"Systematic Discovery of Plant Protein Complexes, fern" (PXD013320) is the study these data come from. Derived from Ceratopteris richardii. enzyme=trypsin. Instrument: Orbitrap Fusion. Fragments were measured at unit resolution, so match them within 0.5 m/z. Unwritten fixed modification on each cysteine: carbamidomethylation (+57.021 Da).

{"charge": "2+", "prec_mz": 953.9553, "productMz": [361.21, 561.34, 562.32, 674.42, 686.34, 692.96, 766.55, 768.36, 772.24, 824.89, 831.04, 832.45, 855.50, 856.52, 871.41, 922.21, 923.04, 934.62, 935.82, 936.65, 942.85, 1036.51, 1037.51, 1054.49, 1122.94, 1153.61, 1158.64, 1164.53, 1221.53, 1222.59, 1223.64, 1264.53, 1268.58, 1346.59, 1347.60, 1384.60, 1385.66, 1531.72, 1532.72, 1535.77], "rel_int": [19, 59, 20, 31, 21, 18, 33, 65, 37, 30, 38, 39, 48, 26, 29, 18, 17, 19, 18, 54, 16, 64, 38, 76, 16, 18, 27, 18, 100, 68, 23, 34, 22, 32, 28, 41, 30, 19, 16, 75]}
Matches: {"FVEFYGQGM[Oxidation]SALSLADR": "99%"}
Calculated mass: 1905.8931 Da | Precursor mass error: +1.5 ppm | Intensity explained: 54% | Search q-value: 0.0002
Labelled peaks: y3 at 361.21 | y5 at 561.34 | y6 at 674.42 | y8 at 832.45 | y10 at 1036.51 | y11 at 1164.53 | y12 at 1221.53 | y13 at 1384.60 | y13++ at 692.96 | y14 at 1531.72 | y14++ at 766.55 | y15++ at 831.04 | b5 at 686.34 | b7 at 871.41 | b12 at 1346.59 | y5 isotope at 562.32 | y10 isotope at 1037.51 | y12 isotope at 1222.59 | b12 isotope at 1347.60 | y13 isotope at 1385.66 | y14 isotope at 1532.72